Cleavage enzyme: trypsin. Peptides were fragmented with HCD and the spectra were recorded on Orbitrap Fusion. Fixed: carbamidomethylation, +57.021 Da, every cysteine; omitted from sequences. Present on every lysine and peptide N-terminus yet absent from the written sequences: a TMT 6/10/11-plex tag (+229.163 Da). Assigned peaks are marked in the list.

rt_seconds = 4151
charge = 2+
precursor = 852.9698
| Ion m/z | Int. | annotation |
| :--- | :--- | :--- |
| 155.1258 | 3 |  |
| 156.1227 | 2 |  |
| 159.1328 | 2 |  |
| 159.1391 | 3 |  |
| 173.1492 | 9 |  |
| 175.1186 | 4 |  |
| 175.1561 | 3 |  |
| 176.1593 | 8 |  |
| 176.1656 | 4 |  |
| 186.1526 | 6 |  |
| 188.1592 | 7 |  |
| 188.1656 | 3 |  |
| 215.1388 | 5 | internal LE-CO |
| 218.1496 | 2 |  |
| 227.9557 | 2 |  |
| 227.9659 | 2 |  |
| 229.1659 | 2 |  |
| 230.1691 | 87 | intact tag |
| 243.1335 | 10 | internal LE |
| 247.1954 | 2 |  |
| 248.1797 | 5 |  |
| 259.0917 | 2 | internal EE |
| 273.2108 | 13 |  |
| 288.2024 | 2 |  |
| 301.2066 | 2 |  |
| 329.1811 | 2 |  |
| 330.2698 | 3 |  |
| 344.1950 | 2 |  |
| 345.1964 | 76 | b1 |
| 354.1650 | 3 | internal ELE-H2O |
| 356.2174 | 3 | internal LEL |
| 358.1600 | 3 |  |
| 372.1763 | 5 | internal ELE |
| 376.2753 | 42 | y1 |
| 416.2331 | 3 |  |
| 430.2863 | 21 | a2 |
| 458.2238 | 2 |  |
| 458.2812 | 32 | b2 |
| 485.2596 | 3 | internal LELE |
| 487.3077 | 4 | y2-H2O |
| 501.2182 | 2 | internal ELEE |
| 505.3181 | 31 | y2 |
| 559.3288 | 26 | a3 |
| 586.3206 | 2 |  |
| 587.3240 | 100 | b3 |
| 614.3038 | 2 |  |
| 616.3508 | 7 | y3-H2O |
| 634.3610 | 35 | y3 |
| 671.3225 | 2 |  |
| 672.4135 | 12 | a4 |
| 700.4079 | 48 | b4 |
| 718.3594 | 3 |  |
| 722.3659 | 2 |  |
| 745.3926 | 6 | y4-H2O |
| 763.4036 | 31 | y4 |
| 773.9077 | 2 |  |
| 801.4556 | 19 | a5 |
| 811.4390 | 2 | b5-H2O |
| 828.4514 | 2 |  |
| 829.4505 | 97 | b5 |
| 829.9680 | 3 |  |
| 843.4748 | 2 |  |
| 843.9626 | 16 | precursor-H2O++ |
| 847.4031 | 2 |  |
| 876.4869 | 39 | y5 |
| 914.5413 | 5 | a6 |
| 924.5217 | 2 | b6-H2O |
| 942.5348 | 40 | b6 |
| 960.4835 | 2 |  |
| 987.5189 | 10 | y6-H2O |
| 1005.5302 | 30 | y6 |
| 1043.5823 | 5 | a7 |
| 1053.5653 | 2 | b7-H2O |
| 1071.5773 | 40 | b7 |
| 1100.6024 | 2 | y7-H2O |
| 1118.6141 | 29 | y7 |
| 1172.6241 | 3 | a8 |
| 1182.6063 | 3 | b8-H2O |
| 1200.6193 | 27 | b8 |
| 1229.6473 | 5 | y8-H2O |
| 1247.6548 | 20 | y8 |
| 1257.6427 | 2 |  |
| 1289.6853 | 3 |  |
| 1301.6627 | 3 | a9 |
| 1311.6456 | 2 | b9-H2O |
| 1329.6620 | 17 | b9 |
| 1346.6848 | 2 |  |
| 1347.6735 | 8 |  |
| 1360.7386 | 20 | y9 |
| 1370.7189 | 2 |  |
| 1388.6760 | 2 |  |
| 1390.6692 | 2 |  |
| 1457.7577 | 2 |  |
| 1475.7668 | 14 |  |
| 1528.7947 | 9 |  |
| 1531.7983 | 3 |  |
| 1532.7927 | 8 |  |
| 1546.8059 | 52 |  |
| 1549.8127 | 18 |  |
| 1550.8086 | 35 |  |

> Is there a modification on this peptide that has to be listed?
Negative.

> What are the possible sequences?
DLELELEEEK
Certainty: very strong, 99%

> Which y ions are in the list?
y1, y2, y3, y4, y5, y6, y7, y8 and y9.

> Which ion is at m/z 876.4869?
The peak at m/z 876.4869 is assigned to y5, which represents the last 5 residues (LEEEK), charge 1+.